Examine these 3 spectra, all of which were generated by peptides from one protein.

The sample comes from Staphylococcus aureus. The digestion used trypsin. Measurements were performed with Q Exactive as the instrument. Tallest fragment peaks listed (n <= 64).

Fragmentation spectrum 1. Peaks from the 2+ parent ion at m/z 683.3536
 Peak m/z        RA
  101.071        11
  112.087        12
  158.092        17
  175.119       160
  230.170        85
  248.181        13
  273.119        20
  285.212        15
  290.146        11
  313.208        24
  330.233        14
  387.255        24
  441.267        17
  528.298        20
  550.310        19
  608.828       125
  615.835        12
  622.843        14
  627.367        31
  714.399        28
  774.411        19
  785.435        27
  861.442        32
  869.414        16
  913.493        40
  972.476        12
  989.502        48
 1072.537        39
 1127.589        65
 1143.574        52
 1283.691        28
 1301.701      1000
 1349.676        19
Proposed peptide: (+229.16)-M(+15.99)QSVSAQVDR
ID confidence: very high, 99%
Other possibilities: none
Ion assignments: 101.071 Q immonium | 112.087 R-NH3 immonium | 158.092 y1-NH3 | 175.119 y1 | 230.170 intact tag | 273.119 y2-NH3 | 290.146 y2 | 441.267 b2-CH4SO | 528.298 b3-CH4SO | 627.367 b4-CH4SO | 714.399 b5-CH4SO | 774.411 y7 | 785.435 b6-CH4SO | 861.442 y8 | 913.493 b7-CH4SO | 972.476 y9-NH3 | 989.502 y9 | 1127.589 b9-CH4SO

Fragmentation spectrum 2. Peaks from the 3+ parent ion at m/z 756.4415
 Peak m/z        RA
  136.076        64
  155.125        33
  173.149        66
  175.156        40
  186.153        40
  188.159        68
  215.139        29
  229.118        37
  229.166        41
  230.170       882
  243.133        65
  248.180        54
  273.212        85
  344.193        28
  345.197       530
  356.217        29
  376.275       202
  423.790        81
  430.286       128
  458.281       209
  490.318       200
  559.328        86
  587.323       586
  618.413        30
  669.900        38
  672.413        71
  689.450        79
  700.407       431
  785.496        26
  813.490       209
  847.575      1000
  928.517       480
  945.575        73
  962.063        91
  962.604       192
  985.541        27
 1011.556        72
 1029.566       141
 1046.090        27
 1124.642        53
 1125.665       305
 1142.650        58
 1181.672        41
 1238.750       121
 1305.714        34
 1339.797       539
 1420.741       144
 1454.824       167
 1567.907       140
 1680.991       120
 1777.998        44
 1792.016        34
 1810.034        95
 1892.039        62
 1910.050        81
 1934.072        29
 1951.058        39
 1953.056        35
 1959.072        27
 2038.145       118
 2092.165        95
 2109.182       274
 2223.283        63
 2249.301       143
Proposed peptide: (+229.16)-DIELLDTLYDK(+229.16)NK(+229.16)
ID confidence: very high, 99%
Other possibilities: none
Ion assignments: 136.076 Y immonium | 215.139 int. TL | 229.118 int. LD | 230.170 intact tag | 243.133 int. IE | 345.197 b1 | 356.217 int. IEL | 376.275 y1 | 430.286 a2 | 458.281 b2 | 490.318 y2 | 559.328 a3 | 587.323 b3 | 672.413 a4 | 700.407 b4 | 785.496 a5 | 813.490 b5 | 847.575 y3 | 928.517 b6 | 945.575 y4-NH3 | 962.063 y12^2+ | 962.604 y4 | 1011.556 b7-H2O | 1029.566 b7 | 1124.642 b8-H2O | 1125.665 y5 | 1142.650 b8 | 1238.750 y6 | 1305.714 b9 | 1339.797 y7 | 1420.741 b10 | 1454.824 y8 | 1567.907 y9 | 1680.991 y10 | 1777.998 b11 | 1792.016 y11-H2O | 1810.034 y11 | 1892.039 b12

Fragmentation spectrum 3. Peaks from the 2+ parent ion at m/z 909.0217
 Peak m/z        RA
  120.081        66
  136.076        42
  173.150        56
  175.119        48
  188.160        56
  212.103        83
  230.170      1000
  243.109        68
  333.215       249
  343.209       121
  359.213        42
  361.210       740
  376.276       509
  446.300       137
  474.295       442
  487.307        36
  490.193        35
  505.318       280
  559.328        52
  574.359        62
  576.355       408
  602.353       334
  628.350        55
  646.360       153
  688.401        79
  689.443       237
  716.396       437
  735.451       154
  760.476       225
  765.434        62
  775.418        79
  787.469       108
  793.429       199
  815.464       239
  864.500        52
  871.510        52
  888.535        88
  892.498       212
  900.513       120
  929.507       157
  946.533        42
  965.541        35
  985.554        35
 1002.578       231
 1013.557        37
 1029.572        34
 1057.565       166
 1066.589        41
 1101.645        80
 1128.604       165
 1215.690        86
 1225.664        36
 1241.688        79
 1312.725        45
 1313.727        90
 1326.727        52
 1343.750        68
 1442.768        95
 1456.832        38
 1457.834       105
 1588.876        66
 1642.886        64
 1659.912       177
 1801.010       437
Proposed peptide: (+229.16)-MIQNVNQALAEK(+229.16)
ID confidence: very high, 99%
Other possibilities: none
Ion assignments: 230.170 intact tag | 243.109 int. QN | 333.215 a1 | 361.210 b1 | 376.276 y1 | 446.300 a2 | 474.295 b2 | 487.307 y2-H2O | 505.318 y2 | 559.328 y3-NH3 | 574.359 a3 | 576.355 y3 | 602.353 b3 | 688.401 a4 | 689.443 y4 | 716.396 b4 | 760.476 y5 | 787.469 a5 | 815.464 b5 | 871.510 y6-NH3 | 888.535 y6 | 900.513 precursor-NH3^2+ | 929.507 b6 | 985.554 y7-NH3 | 1002.578 y7 | 1029.572 a7 | 1057.565 b7 | 1101.645 y8 | 1128.604 b8 | 1215.690 y9 | 1241.688 b9 | 1312.725 b10 | 1326.727 y10-NH3 | 1343.750 y10 | 1456.832 y11

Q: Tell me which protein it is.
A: TelA-like protein SAV1406 (SAV1406, P60107).

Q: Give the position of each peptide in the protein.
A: MQSVSAQVDR (130-139), DIELLDTLYDKNK (154-166), MIQNVNQALAEK (243-254).

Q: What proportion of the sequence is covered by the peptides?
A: Covered: 35 of 378 residues = 9%.